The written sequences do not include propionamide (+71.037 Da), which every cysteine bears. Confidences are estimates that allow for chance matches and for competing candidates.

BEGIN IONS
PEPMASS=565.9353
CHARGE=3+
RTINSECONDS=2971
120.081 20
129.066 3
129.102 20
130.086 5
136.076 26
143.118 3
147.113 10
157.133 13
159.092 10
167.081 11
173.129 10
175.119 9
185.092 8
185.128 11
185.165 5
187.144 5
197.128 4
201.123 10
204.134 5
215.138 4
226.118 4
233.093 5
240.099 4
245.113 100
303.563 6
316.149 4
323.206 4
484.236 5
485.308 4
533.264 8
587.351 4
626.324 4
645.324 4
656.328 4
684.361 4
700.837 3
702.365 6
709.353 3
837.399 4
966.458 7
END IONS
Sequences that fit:
1. EMEQIVEEEEKFR (90%)
PTMs: none; Molecular formula: C72H114N18O27S; Matched intensity: 16%; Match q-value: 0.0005; Neutral mass: 1694.784 Da
Explained peaks:
- y1, 175.12
- y6, 837.40
- y7, 966.46
- y8²⁺, 533.26
- y10-NH3²⁺, 645.32
- y11-H2O²⁺, 709.35
- a2, 233.09
- immonium F, 120.08

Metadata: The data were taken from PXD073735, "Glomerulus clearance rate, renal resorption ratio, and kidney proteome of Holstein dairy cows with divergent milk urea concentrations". Species of origin: Bos taurus. Sample details: strain: German Holstein; material: kidney cortex and medulla; medium: total mixed ration, 15% crude protein. The enzyme used for digestion was trypsin. Which instrument? Q Exactive HF.